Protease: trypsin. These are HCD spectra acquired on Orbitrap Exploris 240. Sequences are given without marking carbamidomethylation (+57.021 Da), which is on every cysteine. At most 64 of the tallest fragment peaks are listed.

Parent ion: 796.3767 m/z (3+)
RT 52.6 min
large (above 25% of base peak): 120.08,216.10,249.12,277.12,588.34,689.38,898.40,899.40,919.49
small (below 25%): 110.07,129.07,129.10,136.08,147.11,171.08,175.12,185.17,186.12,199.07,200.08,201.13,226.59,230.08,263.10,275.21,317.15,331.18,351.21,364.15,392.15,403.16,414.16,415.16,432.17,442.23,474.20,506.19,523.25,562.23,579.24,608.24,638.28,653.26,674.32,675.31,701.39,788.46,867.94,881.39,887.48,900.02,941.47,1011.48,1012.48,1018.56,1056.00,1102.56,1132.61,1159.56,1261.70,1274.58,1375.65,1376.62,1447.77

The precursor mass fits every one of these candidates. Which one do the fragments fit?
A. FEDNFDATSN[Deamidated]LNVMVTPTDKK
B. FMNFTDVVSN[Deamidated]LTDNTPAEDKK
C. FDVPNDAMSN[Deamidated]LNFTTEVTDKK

FEDNFDATSN[Deamidated]LNVMVTPTDKK, labeled A. b and y ions matched to peaks: 16 for A, 2 for B and 3 for C.

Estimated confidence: high
Marked peaks:
mz,ion
147.11,y1
275.21,y2
588.34,y5
689.38,y6
788.46,y7
919.49,y8
1018.56,y9
1132.61,y10
1447.77,y13
867.94,y16²⁺
941.47,y17²⁺
1056.00,y19²⁺
277.12,b2
392.15,b3
506.19,b4
653.26,b5
129.10,y1-H2O
249.12,a2
364.15,a3
201.13,int VT
230.08,int DN
263.10,int FD
442.23,int N[Deamidated]LNV
120.08,F immonium